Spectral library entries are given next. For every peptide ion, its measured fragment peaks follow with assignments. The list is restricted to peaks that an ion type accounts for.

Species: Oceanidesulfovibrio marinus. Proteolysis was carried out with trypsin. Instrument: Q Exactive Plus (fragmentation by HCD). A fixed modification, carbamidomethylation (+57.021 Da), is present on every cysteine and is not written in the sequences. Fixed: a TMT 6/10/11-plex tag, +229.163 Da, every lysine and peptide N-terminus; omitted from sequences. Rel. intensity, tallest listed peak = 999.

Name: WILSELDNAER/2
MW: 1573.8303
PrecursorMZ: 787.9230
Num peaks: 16
158.09 45 y1-NH3
175.12 385 y1
230.17 999 tag ion
388.25 123 a1
416.25 516 b1
489.24 485 y4
501.33 46 a2
529.33 200 b2
642.42 130 b3
778.91 62 precursor-H2O 2+
858.49 115 b5
933.43 123 y8
1046.51 167 y9
1086.60 213 b7
1159.60 145 y10
1271.69 48 b9
Match confidence: 0.99

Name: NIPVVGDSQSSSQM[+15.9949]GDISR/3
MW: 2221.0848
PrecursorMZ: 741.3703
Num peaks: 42
101.07 96 imm. Q
157.06 30 int(SS-H2O)
157.10 42 int(VG)
173.06 43 int(GD)
175.07 56 int(SS)
175.12 157 y1
198.09 82 int(SQ-H2O)
203.07 49 int(DS)
216.10 231 int(SQ)
230.17 163 tag ion
242.08 64 int(GDS-H2O)
260.09 75 int(GDS)
262.15 246 y2
272.12 151 int(VGD)
303.13 41 int(SQS)
344.21 148 b1
359.15 34 int(VGDS)
375.23 206 y3
429.30 122 a2
457.30 715 b2
468.24 50 int(PVVGD)
490.26 38 y4
547.28 246 y5
554.35 45 b3
597.26 34 y11-H2O 2+
625.42 89 a4
630.32 75 y6-CH4SO
653.42 999 b4
694.32 162 y6
724.49 34 a5
752.49 420 b5
809.51 117 b6
822.38 69 y7
845.41 98 y8-CH4SO
909.41 133 y8
924.53 195 b7
932.44 131 y9-CH4SO
996.44 166 y9
1011.57 103 b8
1019.47 186 y10-CH4SO
1083.47 203 y10
1139.62 47 b9
Match confidence: 0.99

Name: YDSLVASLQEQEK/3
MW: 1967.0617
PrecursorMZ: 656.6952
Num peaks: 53
101.07 135 imm. Q
102.06 26 imm. E
136.08 30 imm. Y
141.07 35 int(AS-H2O)
159.08 36 int(AS)
171.11 29 int(VA)
173.13 201 int(SL-CO)
185.16 55 int(LV-CO)
201.12 148 int(SL)
213.16 38 int(LV)
230.11 51 int(QE-CO)
230.17 258 tag ion
240.10 184 int(QE-H2O)
242.15 171 int(LQ)
254.15 48 int(ASL-H2O)
258.11 210 int(QE)
272.16 26 int(ASL)
308.19 146 y3-H2O 2+
329.18 57 int(SLQ)
368.16 40 int(QEQ-H2O)
371.19 48 int(LQE)
376.27 902 y1
386.17 28 int(QEQ)
393.23 38 b1
436.74 183 y5-H2O 2+
445.74 32 y5 2+
487.31 102 y2-H2O
505.32 753 y2
508.26 123 b2
577.28 31 b3-H2O
595.29 198 b3
615.37 67 y3-H2O
616.35 214 y3-NH3
633.38 652 y3
680.38 78 a4
690.37 56 b4-H2O
708.38 999 b4
744.41 134 y4-H2O
762.42 599 y4
779.45 48 a5
807.44 656 b5
872.46 70 y5-H2O
873.45 241 y5-NH3
878.48 381 b6
890.48 319 y5
937.52 31 a7
947.50 533 b7-H2O
965.51 346 b7
1003.56 44 y6
1060.59 116 b8-H2O
1078.60 65 b8
1090.59 51 y7
1206.65 36 b9
Match confidence: 0.99

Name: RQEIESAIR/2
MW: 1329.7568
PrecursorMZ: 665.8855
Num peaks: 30
112.09 20 imm. R-NH3
157.11 17 y1-H2O
158.09 36 y1-NH3
175.12 473 y1
230.17 74 tag ion
271.18 28 y2-NH3
288.20 19 y2
359.24 17 y3
386.27 94 b1
443.25 14 b5 2+
446.27 180 y4
486.77 28 b6 2+
513.28 15 b7-H2O 2+
514.33 11 b2
522.29 70 b7 2+
578.83 51 b8 2+
626.35 10 b3-NH3
643.37 72 b3
656.88 164 precursor-H2O 2+
657.37 999 precursor-NH3 2+
688.40 60 y6
857.50 14 a5
868.47 20 b5-NH3
885.50 78 b5
927.49 11 y8-H2O
945.50 69 y8
1043.56 47 b7
1128.66 65 a8
1139.63 12 b8-NH3
1156.65 97 b8
Match confidence: 0.99